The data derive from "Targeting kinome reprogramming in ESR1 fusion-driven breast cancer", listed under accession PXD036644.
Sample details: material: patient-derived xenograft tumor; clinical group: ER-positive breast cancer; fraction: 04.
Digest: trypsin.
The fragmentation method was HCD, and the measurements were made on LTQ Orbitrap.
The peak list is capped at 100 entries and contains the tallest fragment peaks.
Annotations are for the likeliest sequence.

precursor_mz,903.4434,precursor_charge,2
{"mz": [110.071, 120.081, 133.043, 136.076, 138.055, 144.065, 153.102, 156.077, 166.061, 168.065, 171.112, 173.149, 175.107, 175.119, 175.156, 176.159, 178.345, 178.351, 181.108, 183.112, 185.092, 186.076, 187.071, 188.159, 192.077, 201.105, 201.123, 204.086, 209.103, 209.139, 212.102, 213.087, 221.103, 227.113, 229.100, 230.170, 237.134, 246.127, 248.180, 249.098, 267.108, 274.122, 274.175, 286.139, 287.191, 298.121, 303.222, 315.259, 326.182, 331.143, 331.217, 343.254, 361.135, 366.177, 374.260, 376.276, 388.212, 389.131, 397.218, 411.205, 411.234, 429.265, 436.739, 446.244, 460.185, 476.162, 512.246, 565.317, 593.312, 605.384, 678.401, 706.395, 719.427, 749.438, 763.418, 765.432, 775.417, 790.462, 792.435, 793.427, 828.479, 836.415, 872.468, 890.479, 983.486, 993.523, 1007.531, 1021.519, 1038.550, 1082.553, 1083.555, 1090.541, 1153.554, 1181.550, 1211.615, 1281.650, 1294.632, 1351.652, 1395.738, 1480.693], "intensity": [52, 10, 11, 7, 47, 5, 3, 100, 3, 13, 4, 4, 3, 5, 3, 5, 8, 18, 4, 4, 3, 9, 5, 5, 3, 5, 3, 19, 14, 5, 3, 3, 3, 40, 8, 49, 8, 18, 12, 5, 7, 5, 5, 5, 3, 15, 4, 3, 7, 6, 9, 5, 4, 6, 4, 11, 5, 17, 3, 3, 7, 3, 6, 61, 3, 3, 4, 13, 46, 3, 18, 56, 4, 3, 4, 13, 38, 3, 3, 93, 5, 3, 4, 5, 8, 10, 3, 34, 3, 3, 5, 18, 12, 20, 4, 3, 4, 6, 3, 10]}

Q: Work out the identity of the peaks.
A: [(156.077, "y1"), (227.113, "y2"), (326.182, "y3"), (512.246, "y5"), (331.217, "b1"), (446.244, "b2"), (593.312, "b3"), (706.395, "b4"), (793.427, "b5"), (890.479, "b6"), (1021.519, "b7"), (1181.550, "b8"), (1294.632, "b9"), (1351.652, "b10"), (1480.693, "b11"), (209.103, "y2-H2O"), (775.417, "b5-H2O"), (872.468, "b6-H2O"), (303.222, "a1"), (565.317, "a3"), (678.401, "a4"), (765.432, "a5"), (993.523, "a7"), (1153.554, "a8"), (171.112, "internal-IG"), (183.112, "internal-LS-H2O"), (185.092, "internal-SP"), (187.071, "internal-GE"), (201.105, "internal-PM-CO"), (201.123, "internal-LS"), (229.100, "internal-PM"), (246.127, "internal-C(+57.02)I-CO"), (274.122, "internal-C(+57.02)I"), (286.139, "internal-GEV"), (331.143, "internal-C(+57.02)IG"), (389.131, "internal-PMC(+57.02)"), (460.185, "internal-C(+57.02)IGE"), (476.162, "internal-SPMC(+57.02)"), (110.071, "immonium H"), (120.081, "immonium F"), (133.043, "immonium C(cam)"), (230.170, "whole tag")]

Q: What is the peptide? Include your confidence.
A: (+229.16)-TDFLSPMC(+57.02)IGEVAH
Confidence: very high
Close rivals: nothing close

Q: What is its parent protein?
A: Cytosolic acyl coenzyme A thioester hydrolase (ACOT7, O00154, Homo sapiens), residues 110 to 123; it is shared, with other genes numbering 1.

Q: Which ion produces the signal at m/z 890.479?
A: The signal at m/z 890.479 is annotated b6: the first 6 residues (TDFLSP), charge 1+.

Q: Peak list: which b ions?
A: b1, b2, b3, b4, b5, b6, b7, b8, b9, b10 and b11.

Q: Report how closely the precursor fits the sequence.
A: The m/z should be 903.4418 in theory, so the error is +1.8 ppm.